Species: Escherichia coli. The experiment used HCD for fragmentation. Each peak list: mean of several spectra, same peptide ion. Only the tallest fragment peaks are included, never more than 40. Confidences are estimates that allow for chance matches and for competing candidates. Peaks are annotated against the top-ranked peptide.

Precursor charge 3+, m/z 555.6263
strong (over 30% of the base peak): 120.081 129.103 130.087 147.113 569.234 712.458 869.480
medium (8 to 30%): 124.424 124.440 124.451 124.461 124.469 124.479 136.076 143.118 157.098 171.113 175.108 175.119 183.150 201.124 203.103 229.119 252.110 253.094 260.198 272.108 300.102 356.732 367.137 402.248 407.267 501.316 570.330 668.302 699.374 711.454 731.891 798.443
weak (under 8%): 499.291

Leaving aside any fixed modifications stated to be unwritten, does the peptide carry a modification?
None.

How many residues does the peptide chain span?
14 amino acid residues.

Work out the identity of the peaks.
120.08 Imm-F; 129.10 y1-H2O; 130.09 y1-NH3; 136.08 Imm-Y; 143.12 int. AV-CO; 147.11 y1; 171.11 int. AV; 175.11 a2; 201.12 int. VE-CO; 203.10 b2; 229.12 int. VE; 252.11 int. NH; 253.09 int. HD; 260.20 y2; 367.14 int. NHD; 407.27 y3; 499.29 y8(2+); 569.23 b5; 570.33 y4; 668.30 b6; 699.37 y5; 731.89 y12(2+); 798.44 y6; 869.48 y7

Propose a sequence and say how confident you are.
TTNHDVKAVEYFLK [almost certain]

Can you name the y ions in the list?
y1, y2, y3, y4, y5, y6, y7, y8 and y12.

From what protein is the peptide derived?
Adenylosuccinate lyase (purB, P0AB89), residues 88 to 101.

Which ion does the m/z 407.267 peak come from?
At m/z 407.267: y3, corresponding to the last 3 residues (FLK), charge 1+.

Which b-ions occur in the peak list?
b2, b5 and b6.